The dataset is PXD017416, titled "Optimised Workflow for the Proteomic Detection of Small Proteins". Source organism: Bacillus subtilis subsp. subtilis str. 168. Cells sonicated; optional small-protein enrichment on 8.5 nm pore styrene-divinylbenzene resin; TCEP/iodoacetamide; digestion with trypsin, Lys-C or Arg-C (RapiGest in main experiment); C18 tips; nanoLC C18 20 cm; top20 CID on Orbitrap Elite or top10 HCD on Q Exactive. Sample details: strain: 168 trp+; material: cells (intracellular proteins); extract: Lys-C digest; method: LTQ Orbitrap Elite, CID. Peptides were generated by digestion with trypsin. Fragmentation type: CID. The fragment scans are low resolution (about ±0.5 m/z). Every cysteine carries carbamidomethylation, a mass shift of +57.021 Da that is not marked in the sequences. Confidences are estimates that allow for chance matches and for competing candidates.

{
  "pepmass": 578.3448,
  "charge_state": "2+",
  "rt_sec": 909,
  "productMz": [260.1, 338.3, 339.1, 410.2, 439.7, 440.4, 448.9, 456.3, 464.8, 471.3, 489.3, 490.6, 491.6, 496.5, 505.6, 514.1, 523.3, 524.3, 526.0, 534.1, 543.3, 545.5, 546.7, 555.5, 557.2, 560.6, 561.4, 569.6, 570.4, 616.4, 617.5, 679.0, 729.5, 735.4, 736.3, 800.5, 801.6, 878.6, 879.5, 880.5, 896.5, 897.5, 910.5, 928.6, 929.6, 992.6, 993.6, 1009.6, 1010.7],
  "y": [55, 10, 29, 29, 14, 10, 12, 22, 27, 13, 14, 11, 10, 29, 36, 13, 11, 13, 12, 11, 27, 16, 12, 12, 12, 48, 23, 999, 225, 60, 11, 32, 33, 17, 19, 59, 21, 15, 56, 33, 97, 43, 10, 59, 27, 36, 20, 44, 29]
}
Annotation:
260.1  y(2)+
616.4  y(5)+
729.5  y(6)+
800.5  y(7)+
928.6  y(8)+
464.8  y(8)++
896.5  b(8)+
339.1  b(3)-NH3+
410.2  b(4)-NH3+
879.5  b(8)-NH3+
992.6  b(9)-NH3+
569.6  parent-H2O++
617.5  y(5)+ isotope
801.6  y(7)+ isotope
880.5  b(8)-NH3+ isotope
897.5  b(8)+ isotope
929.6  y(8)+ isotope
993.6  b(9)-NH3+ isotope
Candidates, best first: {"QVQAIAREIK": "high"}
Modifications: none | Error: -1.8 ppm | Share of listed intensity explained: 68% | Cleavages seen: 5 of 9 | Taxon: Bacillus subtilis | Measured neutral mass: 1154.675 Da | Order not fixed by the main ion series: Q1-V2, A6-E8, I9-K10